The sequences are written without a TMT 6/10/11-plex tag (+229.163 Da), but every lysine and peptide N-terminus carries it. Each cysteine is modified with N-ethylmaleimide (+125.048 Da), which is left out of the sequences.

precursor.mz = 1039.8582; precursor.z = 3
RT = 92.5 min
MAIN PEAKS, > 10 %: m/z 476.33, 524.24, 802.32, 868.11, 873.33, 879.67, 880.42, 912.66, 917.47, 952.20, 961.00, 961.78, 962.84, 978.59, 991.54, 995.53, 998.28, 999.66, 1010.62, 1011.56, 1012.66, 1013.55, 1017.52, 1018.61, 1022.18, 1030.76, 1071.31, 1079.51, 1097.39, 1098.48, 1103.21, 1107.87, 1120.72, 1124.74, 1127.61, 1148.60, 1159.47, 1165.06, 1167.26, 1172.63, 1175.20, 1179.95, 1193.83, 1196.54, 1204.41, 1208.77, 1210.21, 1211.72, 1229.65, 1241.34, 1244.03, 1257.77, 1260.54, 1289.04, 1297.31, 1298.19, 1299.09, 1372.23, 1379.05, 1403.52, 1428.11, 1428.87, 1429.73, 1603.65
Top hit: GPSGLGFNIVGGTDQQYVSNDSGIYVSR via the M+1 peak
Match confidence: 40%
Could also be: GPSGLGFN[+0.9840]IVGGTDQQYVSNDSGIYVSR (15%); other (45%)
Measured neutral mass: 3116.553 Da (M+1 peak)
Peaks accounted for (best match):
524.24	y4
879.67	b16^2+
952.20	b17-H2O^2+
961.00	b17^2+
1010.62	b18^2+ or y9
1079.51	y20^2+ or y10-H2O
1097.39	y10
1098.48	y10 iso1
1127.61	y21-H2O^2+
1196.54	y11
1210.21	y22^2+
1297.31	b24^2+
1379.05	b25^2+
1428.11	b26^2+

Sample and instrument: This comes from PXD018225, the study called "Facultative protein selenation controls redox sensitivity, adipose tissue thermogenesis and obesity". Species of origin: Mus musculus. Digestion was done with trypsin. The peptide ions were fragmented by CID; the mass spectrometer was LTQ Orbitrap Velos. Fragments were measured at unit resolution, so match them within 0.5 m/z.